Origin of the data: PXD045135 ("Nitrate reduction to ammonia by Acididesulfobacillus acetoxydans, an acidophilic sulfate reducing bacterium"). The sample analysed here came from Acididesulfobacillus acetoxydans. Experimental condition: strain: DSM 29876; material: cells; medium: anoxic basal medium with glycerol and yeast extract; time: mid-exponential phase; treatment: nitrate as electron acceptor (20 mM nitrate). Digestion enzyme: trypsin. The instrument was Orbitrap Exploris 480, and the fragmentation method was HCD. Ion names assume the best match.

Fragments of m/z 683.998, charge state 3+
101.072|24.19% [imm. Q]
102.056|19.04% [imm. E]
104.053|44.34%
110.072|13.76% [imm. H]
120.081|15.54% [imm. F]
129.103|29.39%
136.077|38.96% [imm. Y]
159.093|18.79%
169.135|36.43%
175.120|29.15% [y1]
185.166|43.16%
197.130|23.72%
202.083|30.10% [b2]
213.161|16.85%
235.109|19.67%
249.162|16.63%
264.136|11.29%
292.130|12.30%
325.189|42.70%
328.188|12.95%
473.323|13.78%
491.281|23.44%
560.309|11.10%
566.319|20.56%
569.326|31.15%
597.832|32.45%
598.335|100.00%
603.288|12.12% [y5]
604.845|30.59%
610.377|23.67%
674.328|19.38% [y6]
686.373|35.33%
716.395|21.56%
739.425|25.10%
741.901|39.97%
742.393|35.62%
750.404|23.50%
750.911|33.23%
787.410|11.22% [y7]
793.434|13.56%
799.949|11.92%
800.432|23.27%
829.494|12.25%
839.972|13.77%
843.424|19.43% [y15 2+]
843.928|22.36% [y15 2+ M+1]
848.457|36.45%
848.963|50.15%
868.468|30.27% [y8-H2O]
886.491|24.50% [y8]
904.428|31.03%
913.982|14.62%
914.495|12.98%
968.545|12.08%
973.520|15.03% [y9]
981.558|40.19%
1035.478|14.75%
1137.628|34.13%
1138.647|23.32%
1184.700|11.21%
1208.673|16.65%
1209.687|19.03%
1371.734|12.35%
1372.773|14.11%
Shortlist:
1) SNYFEDLAHSVIAGQQDR, 90%
Formula: C88H132N26O31; Monoisotopic mass: 2048.9552 Da; Intensity explained: 21%; Bonds covered: 8 of 17; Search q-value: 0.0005; Source protein: Dimethylamine corrinoid protein (DEACI_1267, A0A8S0WMJ6); Location: 2-19; Organism: Acididesulfobacillus acetoxydans; Precursor neutral mass: 2048.972 Da; Order not fixed by the main ion series: S1-N2, F4-H9, G14-D17
Probably co-isolated: VIDFGGWEMPVQYAGVIEEHKAVR [z=4] - b2 213.161, b3 328.188, y4 473.323, y6 739.425, b8 904.428, y8 981.558